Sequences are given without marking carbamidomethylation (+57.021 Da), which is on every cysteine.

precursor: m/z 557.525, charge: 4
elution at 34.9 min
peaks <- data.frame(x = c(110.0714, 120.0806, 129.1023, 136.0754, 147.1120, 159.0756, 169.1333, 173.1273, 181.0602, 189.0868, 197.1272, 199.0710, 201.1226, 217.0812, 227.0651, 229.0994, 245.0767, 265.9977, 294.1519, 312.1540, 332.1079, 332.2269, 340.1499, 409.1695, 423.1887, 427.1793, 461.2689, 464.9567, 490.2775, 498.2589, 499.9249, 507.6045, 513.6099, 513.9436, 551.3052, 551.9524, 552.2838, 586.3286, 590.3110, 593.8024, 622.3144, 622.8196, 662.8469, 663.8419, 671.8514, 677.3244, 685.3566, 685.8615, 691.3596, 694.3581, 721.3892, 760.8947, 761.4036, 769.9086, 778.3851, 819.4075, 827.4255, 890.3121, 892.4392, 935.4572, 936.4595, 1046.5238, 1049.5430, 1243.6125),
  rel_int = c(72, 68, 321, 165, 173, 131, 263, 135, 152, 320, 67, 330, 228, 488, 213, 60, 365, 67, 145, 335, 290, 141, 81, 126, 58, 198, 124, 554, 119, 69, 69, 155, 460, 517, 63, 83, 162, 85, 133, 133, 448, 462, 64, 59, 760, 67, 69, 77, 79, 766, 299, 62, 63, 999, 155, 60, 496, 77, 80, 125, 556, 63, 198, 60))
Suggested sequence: EDLSEDPVVGHLGTSTEEGKK - near certain
Mods: none | Formula: C93H151N25O38 | Explained intensity: 75% | Bond coverage: 16 of 20 | Order not shown by the fragments: E1-D2, S4-E5, G13-T14, G19-K20
Assignments: 110.0714 is imm. H | 129.1023 is y1-H2O | 147.1120 is y1 | 159.0756 is int(GT) | 169.1333 is int(PV-CO) | 173.1273 is int(LS-CO) | 189.0868 is int(TS) | 197.1272 is int(PV) | 201.1226 is int(LS) | 217.0812 is a2 | 227.0651 is b2-H2O | 245.0767 is b2 | 312.1540 is int(DPV) | 332.1079 is int(SED) | 332.2269 is y3 | 340.1499 is b3-H2O | 427.1793 is b4-H2O | 461.2689 is y4 | 490.2775 is int(PVVGH) | 513.6099 is y15^3 | 513.9436 is y15^3 M+1 | 551.9524 is y16^3 | 552.2838 is y16^3 M+1 | 590.3110 is y5 | 593.8024 is y11^2 | 622.3144 is y12^2 | 622.8196 is y12^2 M+1 | 662.8469 is y13-H2O^2 | 671.8514 is y13^2 | 691.3596 is y6 | 721.3892 is y14^2 | 760.8947 is y15-H2O^2 | 761.4036 is y15-NH3^2 | 769.9086 is y15^2 | 778.3851 is y7 | 827.4255 is y16^2 | 935.4572 is y18^2 | 936.4595 is y9 | 1049.5430 is y10 | 1243.6125 is y12

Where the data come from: The analysed material came from Homo sapiens. The fragments were produced by HCD.